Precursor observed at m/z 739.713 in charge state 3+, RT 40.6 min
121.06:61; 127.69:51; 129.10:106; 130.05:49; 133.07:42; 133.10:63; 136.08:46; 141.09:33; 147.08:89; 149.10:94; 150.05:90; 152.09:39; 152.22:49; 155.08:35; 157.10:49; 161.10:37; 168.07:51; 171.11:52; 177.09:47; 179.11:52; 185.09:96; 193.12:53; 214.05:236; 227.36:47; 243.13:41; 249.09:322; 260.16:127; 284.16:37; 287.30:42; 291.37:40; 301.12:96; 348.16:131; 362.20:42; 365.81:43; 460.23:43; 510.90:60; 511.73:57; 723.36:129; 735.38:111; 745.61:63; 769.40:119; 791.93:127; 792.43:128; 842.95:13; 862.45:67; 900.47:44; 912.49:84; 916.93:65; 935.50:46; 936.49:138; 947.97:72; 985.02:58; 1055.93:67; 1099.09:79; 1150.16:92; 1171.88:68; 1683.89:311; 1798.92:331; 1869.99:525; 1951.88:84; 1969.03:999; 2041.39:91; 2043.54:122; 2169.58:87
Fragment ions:
130.05	y1-NH3+
147.08	y1+
185.09	b2-CH4SO+
243.13	y2-NH3+
249.09	b2+
260.16	y2+
284.16	b3-CH4SO+
348.16	b3+
791.93	y13++
862.45	b15-H2O++
935.50	y16++
985.02	y17++
1683.89	y14+
1798.92	y15+
1869.99	y16+
1969.03	y17+
Top candidate: TM[Oxidation]VADTPENLRLKQQSELQ
Certainty: 90%
Could also be: none close
Mods: oxidation on M2 | Molecular formula: C92H157N27O34S | Intensity explained: 50% | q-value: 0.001 | Protein: LIM and SH3 domain protein 1 (LASP1, Q14847) | Position in protein: 63-81 | Neutral mass: 2216.117 Da | Order not shown by the fragments: T1-M2, P7-E17

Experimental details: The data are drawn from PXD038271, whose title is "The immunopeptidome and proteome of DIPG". The sample derives from Homo sapiens. Cell pellets lysed in IGEPAL buffer; serial immunoaffinity capture (BB7.2 then W6/32); acid elution, 5 kDa filter, C18 desalting, iRT spike; nanoLC-MS/MS on Q Exactive Plus, DDA, HCD. Recorded for this sample: strain: SU-DIPG35; material: cultured cells; health: diffuse intrinsic pontine glioma; medium: tumor stem medium; extract: HLA-A2 peptide pull-down (BB7.2); method: Q Exactive Plus, nanoLC-MS/MS DDA. The experiment did not involve protease digestion of the sample.